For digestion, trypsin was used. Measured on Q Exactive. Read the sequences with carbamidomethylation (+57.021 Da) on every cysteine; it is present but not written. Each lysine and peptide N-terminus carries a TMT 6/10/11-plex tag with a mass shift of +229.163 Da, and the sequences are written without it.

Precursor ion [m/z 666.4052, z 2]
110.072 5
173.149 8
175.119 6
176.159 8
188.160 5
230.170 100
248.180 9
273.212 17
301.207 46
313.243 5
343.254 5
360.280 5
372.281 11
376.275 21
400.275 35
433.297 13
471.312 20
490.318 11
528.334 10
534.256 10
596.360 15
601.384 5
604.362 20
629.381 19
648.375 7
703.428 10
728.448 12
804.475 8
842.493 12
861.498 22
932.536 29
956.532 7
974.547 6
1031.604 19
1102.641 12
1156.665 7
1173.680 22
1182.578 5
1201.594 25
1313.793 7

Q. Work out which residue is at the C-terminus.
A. That is lysine (K).

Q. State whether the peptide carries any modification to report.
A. The answer is no.

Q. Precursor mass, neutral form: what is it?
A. (m/z − 1.00728) × 2 = 1330.796 Da.

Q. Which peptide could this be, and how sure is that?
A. AVAGTVNNK (99%)

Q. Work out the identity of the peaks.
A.
230.170,intact tag
301.207,b1
400.275,b2
932.536,y7
861.498,y6
376.275,y1
604.362,y3
471.312,b3
629.381,b5
1031.604,y8
273.212,a1
728.448,b6
842.493,b7
372.281,a2
490.318,y2
528.334,b4
703.428,y4
804.475,y5
956.532,b8
601.384,a5